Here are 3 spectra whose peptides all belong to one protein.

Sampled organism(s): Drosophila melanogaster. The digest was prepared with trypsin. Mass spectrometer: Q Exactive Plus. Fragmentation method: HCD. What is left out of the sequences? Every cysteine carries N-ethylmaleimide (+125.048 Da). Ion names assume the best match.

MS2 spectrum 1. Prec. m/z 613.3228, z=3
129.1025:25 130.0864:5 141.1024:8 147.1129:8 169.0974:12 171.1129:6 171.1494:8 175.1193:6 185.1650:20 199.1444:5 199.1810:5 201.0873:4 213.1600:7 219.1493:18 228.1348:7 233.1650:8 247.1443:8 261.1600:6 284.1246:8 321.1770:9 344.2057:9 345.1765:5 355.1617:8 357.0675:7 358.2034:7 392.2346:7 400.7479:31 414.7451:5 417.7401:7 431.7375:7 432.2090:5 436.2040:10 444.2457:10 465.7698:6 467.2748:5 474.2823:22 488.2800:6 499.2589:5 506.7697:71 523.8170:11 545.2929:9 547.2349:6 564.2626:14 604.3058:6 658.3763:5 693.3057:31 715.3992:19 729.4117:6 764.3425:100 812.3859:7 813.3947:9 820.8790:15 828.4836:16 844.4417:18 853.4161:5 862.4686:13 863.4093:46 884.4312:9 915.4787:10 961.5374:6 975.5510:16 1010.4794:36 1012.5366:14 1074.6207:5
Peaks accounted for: 129.1025 [y1-H2O], 130.0864 [y1-NH3], 147.1129 [y1], 171.1129 [int(VA)], 201.0873 [int(AE)], 219.1493 [int(FV-CO)], 228.1348 [b4-H2O++], 233.1650 [int(IF-CO)], 247.1443 [int(FV)], 261.1600 [int(IF)], 321.1770 [y3], 345.1765 [b3], 358.2034 [b6++], 414.7451 [b7++], 432.2090 [y8++], 436.2040 [y4], 488.2800 [b8++], 547.2349 [y5-NH3], 564.2626 [y5], 693.3057 [y6], 715.3992 [b6], 764.3425 [y7], 828.4836 [b7], 863.4093 [y8], 975.5510 [b8], 1010.4794 [y9], 1074.6207 [b9]
Leading candidate: KTDKEIIFVAEQDSSK
Confidence: confident

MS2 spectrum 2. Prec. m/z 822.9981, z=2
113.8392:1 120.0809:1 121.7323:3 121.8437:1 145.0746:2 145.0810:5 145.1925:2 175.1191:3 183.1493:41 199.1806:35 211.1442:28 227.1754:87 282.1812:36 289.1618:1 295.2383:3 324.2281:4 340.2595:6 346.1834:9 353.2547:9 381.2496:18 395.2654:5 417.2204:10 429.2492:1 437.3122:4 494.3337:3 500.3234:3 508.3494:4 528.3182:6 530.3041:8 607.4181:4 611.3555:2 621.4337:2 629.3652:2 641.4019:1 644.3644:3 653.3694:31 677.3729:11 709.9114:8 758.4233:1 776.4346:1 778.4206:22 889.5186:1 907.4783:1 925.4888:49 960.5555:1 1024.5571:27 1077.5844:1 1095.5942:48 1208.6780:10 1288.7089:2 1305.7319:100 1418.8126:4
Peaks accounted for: 120.0809 [imm. F], 175.1191 [y1], 183.1493 [int(IP-CO)], 199.1806 [a2], 211.1442 [int(IP)], 227.1754 [b2], 282.1812 [int(PIA)], 289.1618 [y2], 324.2281 [int(LIP)], 340.2595 [b3], 346.1834 [y3], 381.2496 [int(PIAV)], 395.2654 [int(IPIA)], 417.2204 [y4], 437.3122 [b4], 528.3182 [int(PIAVF)], 530.3041 [y5], 621.4337 [b6], 629.3652 [int(PIAVFT)], 644.3644 [y12-H2O++], 653.3694 [y12++], 677.3729 [y6], 709.9114 [y13++], 778.4206 [y7], 907.4783 [y8-H2O], 925.4888 [y8], 1024.5571 [y9], 1077.5844 [y10-H2O], 1095.5942 [y10], 1208.6780 [y11], 1288.7089 [y12-NH3], 1305.7319 [y12], 1418.8126 [y13]
Leading candidate: LLIPIAVFTFLAGNR
Confidence: confident

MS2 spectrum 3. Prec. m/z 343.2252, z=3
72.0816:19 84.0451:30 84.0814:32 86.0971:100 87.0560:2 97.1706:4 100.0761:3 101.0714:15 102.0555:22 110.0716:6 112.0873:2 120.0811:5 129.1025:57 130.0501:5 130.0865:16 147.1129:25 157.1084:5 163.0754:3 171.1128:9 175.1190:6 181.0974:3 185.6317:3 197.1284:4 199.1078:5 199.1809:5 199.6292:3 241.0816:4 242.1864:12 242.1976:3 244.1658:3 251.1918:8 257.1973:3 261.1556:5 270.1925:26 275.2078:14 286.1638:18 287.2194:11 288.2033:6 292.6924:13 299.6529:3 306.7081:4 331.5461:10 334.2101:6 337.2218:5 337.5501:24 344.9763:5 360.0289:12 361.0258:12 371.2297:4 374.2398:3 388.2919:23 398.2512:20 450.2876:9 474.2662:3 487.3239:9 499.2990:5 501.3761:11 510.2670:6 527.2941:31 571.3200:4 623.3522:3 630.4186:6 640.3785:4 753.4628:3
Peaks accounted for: 84.0451 [imm. E-H2O], 84.0814 [imm. K-NH3], 86.0971 [imm. L/I], 101.0714 [imm. Q], 102.0555 [imm. E], 112.0873 [imm. R-NH3], 129.1025 [y1-H2O], 130.0865 [y1-NH3], 147.1129 [y1], 199.6292 [b3++], 242.1864 [int(LK)], 242.1976 [a2], 251.1918 [y4++], 257.1973 [y2-H2O], 270.1925 [b2], 275.2078 [y2], 306.7081 [y5-H2O++], 337.2218 [parent-H2O+++], 337.5501 [parent-NH3+++], 371.2297 [y6-NH3++], 388.2919 [y3], 398.2512 [b3], 499.2990 [a4], 501.3761 [y4], 510.2670 [b4-NH3], 527.2941 [b4], 623.3522 [b5-NH3], 630.4186 [y5], 640.3785 [b5], 753.4628 [b6]
Leading candidate: RLQELLKK
Confidence: confident

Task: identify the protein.
Dolichyl-diphosphooligosaccharide--protein glycosyltransferase subunit 2 (OstDelta, Q7K110).

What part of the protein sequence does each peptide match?
RLQELLKK (152-159), KTDKEIIFVAEQDSSK (444-459), LLIPIAVFTFLAGNR (604-618).

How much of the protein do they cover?
39 of 634 residues (6%).